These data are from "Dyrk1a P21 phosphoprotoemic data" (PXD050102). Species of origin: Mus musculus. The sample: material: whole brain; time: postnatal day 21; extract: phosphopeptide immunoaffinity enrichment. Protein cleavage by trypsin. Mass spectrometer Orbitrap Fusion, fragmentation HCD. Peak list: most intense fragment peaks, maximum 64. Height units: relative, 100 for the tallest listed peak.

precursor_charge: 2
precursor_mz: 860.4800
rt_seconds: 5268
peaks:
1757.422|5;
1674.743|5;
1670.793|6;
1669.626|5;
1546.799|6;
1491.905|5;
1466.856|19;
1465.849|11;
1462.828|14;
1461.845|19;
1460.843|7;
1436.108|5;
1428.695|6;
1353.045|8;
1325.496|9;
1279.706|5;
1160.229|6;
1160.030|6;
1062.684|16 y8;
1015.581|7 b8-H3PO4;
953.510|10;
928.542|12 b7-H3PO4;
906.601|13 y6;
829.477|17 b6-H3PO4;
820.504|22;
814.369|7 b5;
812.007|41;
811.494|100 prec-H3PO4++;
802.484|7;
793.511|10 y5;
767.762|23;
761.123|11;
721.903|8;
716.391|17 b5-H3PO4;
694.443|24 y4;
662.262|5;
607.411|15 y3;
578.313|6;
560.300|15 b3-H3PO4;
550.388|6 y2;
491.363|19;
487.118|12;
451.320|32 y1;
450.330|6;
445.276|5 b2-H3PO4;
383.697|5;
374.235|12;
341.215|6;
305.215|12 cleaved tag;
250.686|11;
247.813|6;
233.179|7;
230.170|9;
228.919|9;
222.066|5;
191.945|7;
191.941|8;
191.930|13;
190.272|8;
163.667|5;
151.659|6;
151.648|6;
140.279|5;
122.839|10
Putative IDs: {"(tmtpro)-S(ph)ADGVIVSGVK(tmtpro)": "secure"}
Modified residues: a TMTpro tag on the N-terminus, phosphorylation on S1 and a TMTpro tag on K11
Molecular formula: C60[13C]14H129N14[15N]4O25P
Precursor mass error: -0.6 ppm
Share of listed intensity explained: 40%
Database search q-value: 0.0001
From protein: Sorting nexin-6 (Snx6, Q6P8X1)
Taxon: Mus musculus
Precursor neutral mass: 1718.945 Da